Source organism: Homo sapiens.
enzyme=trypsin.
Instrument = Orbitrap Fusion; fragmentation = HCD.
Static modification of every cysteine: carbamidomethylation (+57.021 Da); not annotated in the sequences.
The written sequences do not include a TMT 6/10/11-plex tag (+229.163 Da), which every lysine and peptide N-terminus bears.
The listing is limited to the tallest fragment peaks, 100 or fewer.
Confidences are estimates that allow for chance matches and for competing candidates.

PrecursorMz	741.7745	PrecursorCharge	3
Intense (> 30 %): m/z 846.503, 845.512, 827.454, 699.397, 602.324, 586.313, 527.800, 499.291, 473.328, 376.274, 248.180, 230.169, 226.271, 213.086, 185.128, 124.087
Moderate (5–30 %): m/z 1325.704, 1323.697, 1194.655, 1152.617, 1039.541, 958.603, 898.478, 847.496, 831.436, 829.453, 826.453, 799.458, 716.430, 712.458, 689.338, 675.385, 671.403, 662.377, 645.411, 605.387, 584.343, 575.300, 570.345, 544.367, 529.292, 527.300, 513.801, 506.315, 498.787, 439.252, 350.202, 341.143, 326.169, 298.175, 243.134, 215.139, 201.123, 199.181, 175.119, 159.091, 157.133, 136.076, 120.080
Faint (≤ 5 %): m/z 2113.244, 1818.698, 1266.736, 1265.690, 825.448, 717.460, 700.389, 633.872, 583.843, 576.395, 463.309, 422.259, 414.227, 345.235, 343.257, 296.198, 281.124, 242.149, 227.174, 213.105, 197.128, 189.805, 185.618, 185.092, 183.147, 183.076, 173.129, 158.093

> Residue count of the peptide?
Length: 18 residues.

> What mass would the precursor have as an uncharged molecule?
Take the m/z, subtract 1.00728, multiply what remains by 3, and you get 2222.302 Da.

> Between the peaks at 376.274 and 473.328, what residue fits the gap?
The observed gap, 97.054, agrees with the residue mass of proline (P), 97.053.

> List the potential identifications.
GNAGGIQPDLLISLTAPK
Confidence: very strong, 99%

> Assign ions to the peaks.
473.328: y2 | 827.454: b7 | 230.169: cleaved tag | 586.313: b5 | 699.397: b6 | 376.274: y1 | 1039.541: b9 | 326.169: internal PDL | 645.411: y4 | 544.367: y3 | 1152.617: b10 | 671.403: a6 | 799.458: a7 | 341.143: internal QPD | 439.252: internal PDLL | 529.292: b4 | 958.603: y7 | 1265.690: b11

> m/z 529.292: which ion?
m/z 529.292: b4, the first 4 residues (GNAG), charge 1+.